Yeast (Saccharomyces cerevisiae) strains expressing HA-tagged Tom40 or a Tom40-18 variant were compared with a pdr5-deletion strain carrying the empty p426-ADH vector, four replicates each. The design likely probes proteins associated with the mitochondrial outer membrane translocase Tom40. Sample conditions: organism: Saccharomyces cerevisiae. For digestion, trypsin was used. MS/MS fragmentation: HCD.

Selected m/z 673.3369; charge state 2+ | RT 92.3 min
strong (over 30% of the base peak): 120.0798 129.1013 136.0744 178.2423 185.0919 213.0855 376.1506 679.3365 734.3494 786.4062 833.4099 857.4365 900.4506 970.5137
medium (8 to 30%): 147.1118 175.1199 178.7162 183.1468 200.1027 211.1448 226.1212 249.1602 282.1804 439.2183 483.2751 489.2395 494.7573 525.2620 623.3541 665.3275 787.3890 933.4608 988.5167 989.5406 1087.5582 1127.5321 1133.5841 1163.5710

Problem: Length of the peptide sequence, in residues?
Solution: 11 residues in total.

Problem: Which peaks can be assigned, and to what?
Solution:
* 147.1118 = y1
* 439.2183 = y3
* 786.4062 = y6
* 857.4365 = y7
* 970.5137 = y8
* 1133.5841 = y9
* 213.0855 = b2
* 376.1506 = b3
* 489.2395 = b4
* 129.1013 = y1-H2O
* 185.0919 = a2
* 136.0744 = immonium Y

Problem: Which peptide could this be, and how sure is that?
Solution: {"DPYLAYIAYEK": 0.99}

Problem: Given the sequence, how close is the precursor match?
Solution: -0.7 ppm, based on a calculated m/z of 673.3374.

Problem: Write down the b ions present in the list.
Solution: b2, b3 and b4.